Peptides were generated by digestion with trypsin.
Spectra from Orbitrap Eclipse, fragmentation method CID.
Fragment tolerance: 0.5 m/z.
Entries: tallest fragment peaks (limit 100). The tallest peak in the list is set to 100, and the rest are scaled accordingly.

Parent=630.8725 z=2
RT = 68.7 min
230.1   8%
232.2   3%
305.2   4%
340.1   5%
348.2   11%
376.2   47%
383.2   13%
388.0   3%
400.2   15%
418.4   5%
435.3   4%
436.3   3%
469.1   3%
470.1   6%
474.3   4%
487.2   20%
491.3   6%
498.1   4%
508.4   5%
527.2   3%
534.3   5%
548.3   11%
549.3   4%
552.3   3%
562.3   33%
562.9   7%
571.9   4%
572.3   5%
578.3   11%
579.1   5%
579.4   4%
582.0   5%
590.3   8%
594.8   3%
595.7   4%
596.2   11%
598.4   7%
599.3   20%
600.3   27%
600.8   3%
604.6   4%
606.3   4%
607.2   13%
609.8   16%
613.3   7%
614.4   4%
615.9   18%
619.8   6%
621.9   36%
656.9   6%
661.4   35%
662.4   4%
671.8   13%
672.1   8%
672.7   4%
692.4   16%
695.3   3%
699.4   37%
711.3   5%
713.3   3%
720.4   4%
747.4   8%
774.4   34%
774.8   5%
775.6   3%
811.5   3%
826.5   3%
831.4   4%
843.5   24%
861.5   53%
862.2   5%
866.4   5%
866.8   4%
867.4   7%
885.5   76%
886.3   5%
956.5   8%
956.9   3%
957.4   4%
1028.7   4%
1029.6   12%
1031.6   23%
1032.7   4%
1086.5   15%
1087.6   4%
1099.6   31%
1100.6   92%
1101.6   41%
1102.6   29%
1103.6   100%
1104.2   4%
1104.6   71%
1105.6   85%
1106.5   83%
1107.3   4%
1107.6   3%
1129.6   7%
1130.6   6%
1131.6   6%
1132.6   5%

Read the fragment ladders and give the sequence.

Precursor neutral mass is 1259.730 Da (m/z 630.8725, charge state 2+).

Reading the y ions from the C-terminus, with water plus a proton (19.018) as the start:
y2 232.2: +213.2 = possibly G + R, or N + V (order not shown)
y4 400.2: +168.0 = possibly A + P (order not shown)
y5 487.2: +87.0 = S
y6 600.3: +113.1 = L/I
y7 699.4: +99.1 = V
y8 885.5: +186.1 = W
MH+ - last y ion: 375.2 = A with the terminal +304.21

b series, read from the N-terminus, starting from a proton (1.007):
b1 376.2: +375.2 = A with the terminal +304.21
b2 562.3: +186.1 = W
b3 661.4: +99.1 = V
b4 774.4: +113.0 = L/I
b5 861.5: +87.1 = S
b7 1029.6: +168.1 = possibly A + P (order not shown)
b8 1086.5: +56.9 = G
MH+ - H2O - last b ion: 156.2 = R

From these steps alone: (+304.21)-AWVLS<168.1>GR. Each L may be isoleucine.

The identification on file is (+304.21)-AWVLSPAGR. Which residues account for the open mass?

168.1 = PA (calculated 168.090)
Its calculated mass is 1259.731 Da, and the precursor gives 1259.730.

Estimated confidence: very high
Matched peaks: y2 (232.2); a1 (348.2); b1 (376.2); y4-NH3 (383.2); y4 (400.2); y5 (487.2); a2 (534.3); b2 (562.3); y6 (600.3); precursor-H2O^2 (621.9); b3 (661.4); b3 iso1 (662.4); y7 (699.4); b4 (774.4); b5-H2O (843.5); b5 (861.5); y8 (885.5); b7 (1029.6); b8 (1086.5); b8 iso1 (1087.6)